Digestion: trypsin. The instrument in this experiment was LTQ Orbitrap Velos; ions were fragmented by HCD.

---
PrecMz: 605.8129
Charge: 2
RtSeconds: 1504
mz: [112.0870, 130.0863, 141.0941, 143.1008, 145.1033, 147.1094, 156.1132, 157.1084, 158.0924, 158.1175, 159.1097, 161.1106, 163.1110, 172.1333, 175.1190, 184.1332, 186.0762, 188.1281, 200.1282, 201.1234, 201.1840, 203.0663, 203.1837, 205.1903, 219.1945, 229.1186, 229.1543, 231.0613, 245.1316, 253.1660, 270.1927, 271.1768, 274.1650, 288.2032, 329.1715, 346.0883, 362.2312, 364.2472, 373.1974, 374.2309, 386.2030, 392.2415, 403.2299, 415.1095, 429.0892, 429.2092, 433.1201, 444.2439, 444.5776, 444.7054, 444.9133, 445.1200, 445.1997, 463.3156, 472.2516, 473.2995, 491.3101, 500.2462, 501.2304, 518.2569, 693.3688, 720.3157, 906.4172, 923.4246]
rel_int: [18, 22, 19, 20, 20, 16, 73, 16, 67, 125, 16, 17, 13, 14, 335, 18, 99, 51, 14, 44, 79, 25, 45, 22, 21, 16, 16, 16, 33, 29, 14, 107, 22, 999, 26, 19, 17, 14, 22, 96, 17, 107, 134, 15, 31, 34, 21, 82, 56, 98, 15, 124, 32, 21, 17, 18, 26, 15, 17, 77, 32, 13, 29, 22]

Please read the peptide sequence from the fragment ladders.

The precursor, m/z 605.8129 with charge state 2+, has neutral mass 1209.611 Da.

Start at 19.018 (water plus a proton) and follow the y series from the C-terminus:
y1 175.1190: +156.1012 = R
y2 288.2032: +113.0842 = L/I
y3 403.2299: +115.0267 = D
y4 518.2569: +115.0270 = tentatively D
y6 720.3157: +202.0588 = a mass that would fit A + M, or D + S
From the end of the y ladder to the whole peptide (MH+): 490.30 = a mass that would fit W, or S + V, after taking off the terminal +304.21

b ladder from the N-terminus, baseline proton = 1.007:
b1 392.2415: +391.2342 = S with the terminal +304.21
b2 491.3101: +99.0686 = V
b4 693.3688: +202.0587 = a mass that would fit A + M, or D + S
b6 923.4246: +230.0558 = tentatively D + D
Interval from the last b ion to the full peptide (MH+ less H2O): 269.18 = a mass that would fit L/I + R

These singly charged ions give only part of the sequence: [iTRAQ8plex]-SV<gap 202.0587><gap 115.0270>DLR. Mass does not tell L from I, so L stands for either.

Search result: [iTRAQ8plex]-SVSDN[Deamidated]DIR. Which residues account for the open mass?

202.0587 = SD (calculated 202.059)
115.0270 = N[Deamidated] (calculated 115.027)
The whole peptide comes to 1209.614 Da, against 1209.611 measured.

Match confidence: 0.99
Assignments:
m/z 112.0870: imm. R-NH3
m/z 157.1084: y1-H2O+
m/z 158.0924: y1-NH3+
m/z 175.1190: y1+
m/z 201.1234: int(DI-CO)
m/z 203.0663: int(SD)
m/z 229.1186: int(DI)
m/z 231.0613: int(DN[Deamidated])
m/z 270.1927: y2-H2O+
m/z 271.1768: y2-NH3+
m/z 288.2032: y2+
m/z 346.0883: int(DN[Deamidated]D)
m/z 364.2472: a1+
m/z 386.2030: y3-NH3+
m/z 392.2415: b1+
m/z 403.2299: y3+
m/z 433.1201: int(SDN[Deamidated]D)
m/z 463.3156: a2+
m/z 473.2995: b2-H2O+
m/z 491.3101: b2+
m/z 500.2462: y4-H2O+
m/z 501.2304: y4-NH3+
m/z 518.2569: y4+
m/z 693.3688: b4+
m/z 720.3157: y6+
m/z 923.4246: b6+